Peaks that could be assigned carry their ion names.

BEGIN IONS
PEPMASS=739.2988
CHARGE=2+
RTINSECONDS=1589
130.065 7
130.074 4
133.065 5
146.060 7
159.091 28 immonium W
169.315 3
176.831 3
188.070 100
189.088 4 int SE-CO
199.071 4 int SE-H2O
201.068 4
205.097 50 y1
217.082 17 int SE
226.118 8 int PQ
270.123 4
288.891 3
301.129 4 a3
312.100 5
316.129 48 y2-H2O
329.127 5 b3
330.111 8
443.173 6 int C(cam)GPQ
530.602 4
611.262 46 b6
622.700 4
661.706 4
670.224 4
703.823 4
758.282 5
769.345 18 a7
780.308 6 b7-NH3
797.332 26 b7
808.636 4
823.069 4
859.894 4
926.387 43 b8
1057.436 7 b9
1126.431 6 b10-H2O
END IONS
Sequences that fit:
  PAC(cam)GPQWEMSEW, 0.99
Mods: carbamidomethylation on C3; Molecular formula: C65H88N16O20S2; Bonds covered: 6 of 11; Organism: Mus musculus; Observed mass: 1476.583 Da; Order taken from the database: P1-C3, G4-Q6, S10-E11

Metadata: The digestion used chymotrypsin. MS2 spectra: HCD, acquired on Q Exactive.